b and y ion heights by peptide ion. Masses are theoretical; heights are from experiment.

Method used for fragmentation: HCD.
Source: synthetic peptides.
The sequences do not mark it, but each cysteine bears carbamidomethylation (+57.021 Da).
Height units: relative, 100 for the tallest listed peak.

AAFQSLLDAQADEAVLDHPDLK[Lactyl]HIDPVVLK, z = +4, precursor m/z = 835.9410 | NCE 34
143.0815 = 6 <b2>
147.1128 = 25 <y1>
260.1969 = 28 <y2>
290.1499 = 16 <b3>
359.2653 = 15 <y3>
418.2085 = 5 <b4>
460.7818 = 5 <y8^2>
505.2405 = 9 <b5>
555.3865 = 100 <y5>
618.3246 = 5 <b6>
670.4134 = 19 <y6>
723.4218 = 9 <y12^2>
783.4974 = 13 <y7>
791.9512 = 13 <y13^2>
849.4647 = 6 <y14^2>
906.0067 = 19 <y15^2>
917.4727 = 5 <b9>
920.5564 = 17 <y8>
955.5410 = 17 <y16^2>
991.0595 = 17 <y17^2>
1055.5808 = 11 <y18^2>
1113.0942 = 20 <y19^2>
1120.6725 = 7 <y9>
1148.6128 = 31 <y20^2>
1212.6421 = 7 <y21^2>
1248.1606 = 11 <y22^2>
1305.6741 = 10 <y23^2>
1418.7582 = 6 <y25^2>
1445.8362 = 32 <y12>
1582.8951 = 6 <y13>

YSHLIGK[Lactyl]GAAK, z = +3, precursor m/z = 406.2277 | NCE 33
145.0972 = 1 <y3^2>
147.1128 = 47 <y1>
218.1499 = 54 <y2>
251.1264 = 1 <b4^2>
273.6659 = 3 <y5^2>
289.1870 = 22 <y3>
302.1767 = 2 <y6^2>
346.2085 = 95 <y4>
388.1616 = 100 <b3>
483.7902 = 3 <y9^2>
501.2456 = 37 <b4>
527.3062 = 4 <y10^2>
546.3246 = 14 <y5>
603.3461 = 64 <y6>
614.3297 = 13 <b5>
671.3511 = 7 <b6>
716.4301 = 28 <y7>
829.5142 = 25 <y8>
928.4887 = 3 <b8>

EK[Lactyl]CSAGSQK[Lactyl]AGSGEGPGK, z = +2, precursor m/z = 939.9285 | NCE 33
147.1128 = 12 <y1>
204.1343 = 9 <y2>
301.1870 = 39 <y3>
330.1660 = 60 <b2>
358.2085 = 80 <y4>
487.2511 = 23 <y5>
544.2725 = 47 <y6>
624.7799 = 8 <b11^2>
631.3046 = 31 <y7>
688.3260 = 100 <y8>
759.3632 = 91 <y9>
959.4792 = 48 <y10>
1087.5378 = 12 <y11>
1174.5698 = 35 <y12>
1231.5913 = 80 <y13>
1302.6284 = 30 <y14>
1389.6605 = 34 <y15>

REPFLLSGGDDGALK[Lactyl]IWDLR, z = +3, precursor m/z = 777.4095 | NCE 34
175.1190 = 100 <y1>
286.1510 = 13 <b2>
288.2030 = 99 <y2>
403.2299 = 31 <y3>
530.2722 = 15 <b4>
589.3093 = 62 <y4>
643.3562 = 30 <b5>
702.3933 = 56 <y5>
756.4403 = 18 <b6>
843.4723 = 10 <b7>
900.4938 = 11 <b8>
902.5094 = 50 <y6>
964.4993 = 19 <b17^2>
1015.5935 = 25 <y7>
1143.6521 = 22 <y9>
1244.5906 = 10 <b12>
1428.7118 = 12 <b14>
1430.7274 = 16 <y12>

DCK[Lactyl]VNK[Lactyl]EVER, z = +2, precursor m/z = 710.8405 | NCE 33
175.1190 = 24 <y1>
304.1616 = 11 <y2>
403.2299 = 11 <y3>
532.2725 = 18 <y4>
573.3117 = 3 <y8^2>
732.3887 = 19 <y5>
846.4316 = 100 <y6>
945.5000 = 88 <y7>
1145.6161 = 44 <y8>

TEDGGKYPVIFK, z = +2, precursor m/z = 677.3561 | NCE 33
147.1128 = 100 <y1>
231.0975 = 23 <b2>
294.1812 = 50 <y2>
346.1245 = 16 <b3>
407.2653 = 17 <y3>
562.3110 = 21 <y10^2>
603.3865 = 25 <y5>
751.3257 = 22 <b7>
766.4498 = 15 <y6>
947.4469 = 22 <b9>
1008.5877 = 19 <y9>
1060.5310 = 18 <b10>
1123.6146 = 30 <y10>

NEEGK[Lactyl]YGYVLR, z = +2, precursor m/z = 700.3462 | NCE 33
175.1190 = 75 <y1>
244.0928 = 72 <b2>
288.2030 = 23 <y2>
373.1354 = 15 <b3>
387.2714 = 18 <y3>
430.1569 = 4 <b4>
550.3348 = 11 <y4>
607.3562 = 88 <y5>
770.4196 = 100 <y6>
970.5356 = 9 <y7>
1027.5571 = 62 <y8>
1156.5997 = 20 <y9>

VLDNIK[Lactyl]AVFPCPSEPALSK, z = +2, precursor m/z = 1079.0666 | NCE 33
147.1128 = 11 <y1>
213.1598 = 37 <b2>
234.1448 = 21 <y2>
328.1867 = 19 <b3>
347.2289 = 11 <y3>
442.2296 = 26 <b4>
515.3188 = 100 <y5>
555.3137 = 31 <b5>
644.3614 = 14 <y6>
755.4298 = 13 <b6>
821.9109 = 28 <b14^2>
828.4462 = 75 <y8>
1029.5325 = 13 <y18^2>

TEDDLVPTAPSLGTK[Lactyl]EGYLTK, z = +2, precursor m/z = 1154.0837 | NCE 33
147.1128 = 24 <y1>
231.0975 = 32 <b2>
461.1514 = 43 <b4>
574.2355 = 36 <b5>
910.4880 = 20 <y7>
1068.5571 = 25 <y9>
1181.6412 = 20 <y10>
1365.7261 = 87 <y12>
1634.8635 = 100 <y15>

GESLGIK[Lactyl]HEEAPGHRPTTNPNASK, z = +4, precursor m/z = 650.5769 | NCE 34
147.1128 = 18 <y1>
187.0713 = 69 <b2>
234.1448 = 26 <y2>
274.1034 = 34 <b3>
305.1819 = 11 <y3>
387.1874 = 4 <b4>
419.2249 = 2 <y4>
444.2089 = 2 <b5>
459.5725 = 17 <y13^3>
483.2515 = 1 <y14^3>
516.2776 = 20 <y5>
543.2885 = 2 <y10^2>
611.8180 = 5 <y11^2>
614.9662 = 24 <y17^3>
630.3206 = 3 <y6>
640.3287 = 10 <y12^2>
681.6716 = 49 <y18^3>
688.8551 = 44 <y13^2>
719.3663 = 6 <y19^3>
724.3737 = 24 <y14^2>
727.6943 = 4 <b20^3>
738.3734 = 100 <y20^3>
776.0681 = 22 <y21^3>
788.8950 = 25 <y15^2>
789.3876 = 20 <b22^3>
805.0788 = 48 <y22^3>
832.4159 = 2 <y8>
835.9159 = 2 <b15^2>
853.4163 = 43 <y16^2>
921.9457 = 69 <y17^2>
929.4687 = 11 <y9>
1022.0038 = 22 <y18^2>
1023.5106 = 6 <b9>
1085.5698 = 2 <y10>
1091.0378 = 6 <b20^2>
1107.0565 = 9 <y20^2>
1152.5531 = 2 <b10>
1223.5902 = 3 <b11>
1376.7029 = 6 <y13>
1447.7400 = 2 <y14>
1576.7826 = 3 <y15>
1705.8252 = 1 <y16>

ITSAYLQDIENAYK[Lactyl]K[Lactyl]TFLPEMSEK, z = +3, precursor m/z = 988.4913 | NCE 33
147.1128 = 22 <y1>
215.1390 = 12 <b2>
302.1711 = 9 <b3>
363.1874 = 14 <y3>
373.2082 = 6 <b4>
494.2279 = 9 <y4>
720.3232 = 100 <y6>
833.4073 = 37 <y7>
980.4758 = 26 <y8>
1036.5165 = 10 <y16^2>
1081.5234 = 22 <y9>
1122.5753 = 9 <b18^2>
1281.6395 = 20 <y10>
1319.6478 = 9 <b12>

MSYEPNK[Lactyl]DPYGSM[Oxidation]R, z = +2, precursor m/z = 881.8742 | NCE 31
175.1190 = 18 <y1>
219.0798 = 30 <b2>
322.1544 = 4 <y2>
382.1431 = 21 <b3>
409.1864 = 14 <y3>
466.2079 = 28 <y4>
511.1857 = 25 <b4>
608.2385 = 1 <b5>
626.7850 = 54 <y10^2>
629.2712 = 3 <y5>
649.2739 = 2 <b10^2>
691.3063 = 2 <y11^2>
722.2814 = 2 <b6>
726.3239 = 100 <y6>
841.3509 = 27 <y7>
922.3975 = 5 <b7>
1037.4244 = 3 <b8>
1041.4669 = 6 <y8>
1155.5099 = 11 <y9>
1252.5626 = 71 <y10>
1297.5405 = 1 <b10>
1381.6052 = 4 <y11>
1544.6686 = 3 <y12>

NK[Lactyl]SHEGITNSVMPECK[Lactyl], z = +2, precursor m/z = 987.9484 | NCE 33
110.0706 = 58 <H immonium>
315.1663 = 7 <b2>
402.1983 = 56 <b3>
668.2998 = 65 <b5>
725.3213 = 100 <b6>
838.4053 = 78 <b7>
1307.5970 = 25 <y11>
1756.7629 = 7 <b15>